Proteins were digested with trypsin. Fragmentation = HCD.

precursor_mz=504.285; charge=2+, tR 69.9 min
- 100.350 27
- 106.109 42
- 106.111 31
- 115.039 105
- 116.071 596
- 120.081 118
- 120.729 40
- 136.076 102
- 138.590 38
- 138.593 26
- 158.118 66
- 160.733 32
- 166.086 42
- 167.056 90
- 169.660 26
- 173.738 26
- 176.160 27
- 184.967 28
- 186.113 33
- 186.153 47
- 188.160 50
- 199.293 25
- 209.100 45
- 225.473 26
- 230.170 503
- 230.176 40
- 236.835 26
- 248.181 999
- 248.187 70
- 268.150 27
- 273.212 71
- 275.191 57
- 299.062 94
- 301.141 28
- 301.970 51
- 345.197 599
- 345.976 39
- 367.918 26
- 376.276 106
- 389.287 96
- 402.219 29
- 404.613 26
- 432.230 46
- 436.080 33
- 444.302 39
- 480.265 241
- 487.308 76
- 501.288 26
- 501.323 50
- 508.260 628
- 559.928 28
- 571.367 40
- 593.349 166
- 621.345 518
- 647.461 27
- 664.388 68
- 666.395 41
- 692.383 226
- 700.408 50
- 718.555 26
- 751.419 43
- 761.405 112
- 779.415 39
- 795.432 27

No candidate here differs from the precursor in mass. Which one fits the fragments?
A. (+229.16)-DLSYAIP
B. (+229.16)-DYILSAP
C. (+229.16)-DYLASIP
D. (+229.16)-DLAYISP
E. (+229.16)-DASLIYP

Answer: C

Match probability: 98%
Annotation: [(116.071, "y(1)+"), (136.076, "Y immonium"), (230.170, "intact tag"), (345.197, "b(1)+"), (480.265, "a(2)+"), (508.260, "b(2)+"), (593.349, "a(3)+"), (621.345, "b(3)+"), (664.388, "a(4)+"), (692.383, "b(4)+"), (751.419, "a(5)+"), (761.405, "b(5)-H2O+"), (779.415, "b(5)+")]